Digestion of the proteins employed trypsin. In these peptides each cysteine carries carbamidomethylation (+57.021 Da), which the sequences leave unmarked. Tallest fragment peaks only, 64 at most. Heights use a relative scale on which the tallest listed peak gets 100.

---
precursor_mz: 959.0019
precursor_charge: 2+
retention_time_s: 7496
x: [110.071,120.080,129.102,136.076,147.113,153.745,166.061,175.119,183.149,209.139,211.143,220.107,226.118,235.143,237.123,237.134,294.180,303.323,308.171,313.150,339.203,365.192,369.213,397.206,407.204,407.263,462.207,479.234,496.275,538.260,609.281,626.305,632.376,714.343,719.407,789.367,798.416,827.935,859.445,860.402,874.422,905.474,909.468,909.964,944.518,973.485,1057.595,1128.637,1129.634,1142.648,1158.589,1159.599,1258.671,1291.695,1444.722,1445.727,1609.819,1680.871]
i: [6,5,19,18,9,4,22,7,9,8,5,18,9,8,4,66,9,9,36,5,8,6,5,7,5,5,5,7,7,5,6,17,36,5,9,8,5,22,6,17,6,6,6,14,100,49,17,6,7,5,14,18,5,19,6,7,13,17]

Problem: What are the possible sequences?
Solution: VHGGQFYALPQSPQLFK
Posterior probability: 99%
Other possibilities: -

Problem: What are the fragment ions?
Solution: 110.071 -> imm(H); 120.080 -> imm(F); 129.102 -> y1-H2O; 136.076 -> imm(Y); 147.113 -> y1; 183.149 -> internal-LP-CO; 209.139 -> a2; 211.143 -> internal-LP; 226.118 -> internal-PQ; 237.134 -> b2; 294.180 -> y2; 313.150 -> internal-PQS; 339.203 -> internal-LPQ; 407.263 -> y3; 462.207 -> b5-NH3; 479.234 -> b5; 538.260 -> internal-PQSPQ; 609.281 -> b6-NH3; 626.305 -> b6; 632.376 -> y5; 719.407 -> y6; 789.367 -> b7; 860.402 -> b8; 909.468 -> y16++; 944.518 -> y8; 973.485 -> b9; 1057.595 -> y9; 1128.637 -> y10; 1129.634 -> y10 iso1; 1291.695 -> y11; 1680.871 -> y15

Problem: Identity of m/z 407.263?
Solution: m/z 407.263 is due to y3, that is, the last 3 residues (LFK), charge 1+.

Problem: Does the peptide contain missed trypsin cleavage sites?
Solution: Missed sites: 0.